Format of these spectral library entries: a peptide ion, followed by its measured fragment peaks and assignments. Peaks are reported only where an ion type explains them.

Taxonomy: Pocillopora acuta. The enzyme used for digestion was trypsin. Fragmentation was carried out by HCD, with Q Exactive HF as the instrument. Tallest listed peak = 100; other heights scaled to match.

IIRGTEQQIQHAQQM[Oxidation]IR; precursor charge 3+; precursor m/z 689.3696
	[175.119, 17] y1
	[199.181, 9] a2
	[399.728, 8] b7 2+
	[418.228, 12] y7-CH4SO 2+
	[450.229, 23] y7 2+
	[455.245, 6] b8-NH3 2+
	[463.757, 21] b8 2+
	[505.748, 8] y8-NH3 2+
	[627.357, 18] y5-CH4SO
	[644.347, 14] b11-NH3 2+
	[652.858, 11] b11 2+
	[653.363, 12] b6-NH3
	[668.036, 100] prec-CH4SO 3+
	[670.396, 14] b6
	[683.694, 18] prec-NH3 3+
	[684.027, 29] prec-NH3 3+ M+1
	[691.356, 26] y5
	[698.393, 33] y6-CH4SO
	[752.402, 11] b13 2+
	[762.392, 40] y6
	[798.449, 24] b7
	[816.429, 9] b14 2+
	[835.453, 34] y7-CH4SO
	[899.450, 31] y7
	[926.506, 49] b8
	[946.484, 8] b16 2+
	[963.510, 21] y8-CH4SO
	[1027.509, 18] y8
	[1039.592, 27] b9
	[1139.650, 8] a10
	[1167.646, 40] b10
Confidence: 99%

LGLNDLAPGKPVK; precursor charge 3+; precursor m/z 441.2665
	[129.102, 100] y1-H2O
	[130.087, 16] y1-NH3
	[143.118, 25] a2
	[147.113, 27] y1
	[171.113, 18] b2
	[283.176, 18] internal PGK
	[313.204, 25] y6 2+
	[343.161, 17] internal LND
	[343.234, 35] y3
	[400.180, 11] internal GLND
	[479.299, 9] internal PGKPV
	[513.266, 28] b5
	[528.352, 11] y5
	[567.339, 11] y11-H2O 2+
	[625.402, 76] y6
	[696.441, 22] y7
Confidence: 99%

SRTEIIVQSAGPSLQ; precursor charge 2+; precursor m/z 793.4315
	[130.050, 32] y1-NH3
	[147.076, 66] y1
	[224.103, 27] internal GPS-H2O
	[226.119, 26] internal AGP
	[242.115, 19] internal GPS
	[243.133, 14] y2-NH3
	[260.161, 47] y2
	[355.200, 17] internal GPSL
	[444.246, 66] y4
	[474.229, 18] b4
	[501.267, 58] y5
	[572.306, 16] y6
	[587.316, 31] b5
	[659.340, 20] y7
	[700.401, 73] b6
	[787.397, 17] y8
	[799.470, 72] b7
	[927.526, 67] b8
	[986.557, 17] a9
	[1014.563, 37] b9
	[1057.603, 37] a10
	[1085.596, 100] b10
	[1114.622, 14] a11
	[1142.618, 86] b11
	[1308.695, 19] b13-H2O
	[1326.703, 28] b13
	[1411.785, 22] a14
	[1439.783, 22] b14
Confidence: 99%

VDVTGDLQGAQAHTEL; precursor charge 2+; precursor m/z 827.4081
	[187.108, 37] a2
	[215.103, 100] b2
	[274.103, 54] internal TGD
	[314.171, 47] b3
	[316.150, 27] internal DVT
	[373.171, 31] internal DVTG
	[387.186, 17] internal TGDL
	[397.209, 17] b4-H2O
	[415.220, 33] b4
	[481.244, 23] y4-H2O
	[499.251, 60] y4
	[570.289, 39] y5
	[587.269, 26] b6
	[680.337, 20] y6-H2O
	[698.347, 33] y6
	[769.381, 29] y7
	[808.398, 35] y8-H2O
	[936.455, 31] y9-H2O
	[937.439, 66] y9-NH3
	[954.464, 35] y9
	[1067.547, 41] y10
	[1182.567, 30] y11
	[1221.589, 16] y12-H2O
	[1222.586, 17] y12-H2O M+1
	[1239.598, 72] y12
	[1340.649, 54] y13
Confidence: 99%

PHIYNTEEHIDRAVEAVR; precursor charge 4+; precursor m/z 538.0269
	[175.119, 80] y1
	[389.220, 37] y10 3+
	[458.254, 52] y8 2+
	[514.797, 100] y9 2+
	[583.326, 72] y10 2+
	[647.848, 47] y11 2+
	[703.364, 61] y12-H2O 2+
	[712.371, 33] y12 2+
	[762.890, 40] y13 2+
	[763.395, 41] y13 2+ M+1
	[819.915, 57] y14 2+
	[901.444, 44] y15 2+
Confidence: 99%